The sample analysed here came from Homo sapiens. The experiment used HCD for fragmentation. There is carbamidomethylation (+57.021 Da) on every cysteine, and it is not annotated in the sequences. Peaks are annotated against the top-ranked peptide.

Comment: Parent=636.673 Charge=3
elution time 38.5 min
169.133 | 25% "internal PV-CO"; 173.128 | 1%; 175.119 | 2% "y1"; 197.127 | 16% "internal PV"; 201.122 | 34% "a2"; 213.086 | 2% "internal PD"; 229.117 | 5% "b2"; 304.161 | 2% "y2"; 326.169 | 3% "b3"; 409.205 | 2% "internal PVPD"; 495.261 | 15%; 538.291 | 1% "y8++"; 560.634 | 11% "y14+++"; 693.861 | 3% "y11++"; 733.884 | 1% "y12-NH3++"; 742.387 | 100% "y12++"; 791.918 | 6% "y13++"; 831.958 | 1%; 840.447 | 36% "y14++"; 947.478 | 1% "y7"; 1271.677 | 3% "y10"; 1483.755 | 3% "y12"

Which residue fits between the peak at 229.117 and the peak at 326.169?
The spacing of 97.052 matches proline (P), whose residue mass is 97.053.

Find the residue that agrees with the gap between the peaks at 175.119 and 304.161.
Subtraction gives 129.042, which matches the residue mass of glutamate (E) (129.043).

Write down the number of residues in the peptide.
It has 16 residues.

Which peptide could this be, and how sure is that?
  DIPVPDPVKEKEKEER 99%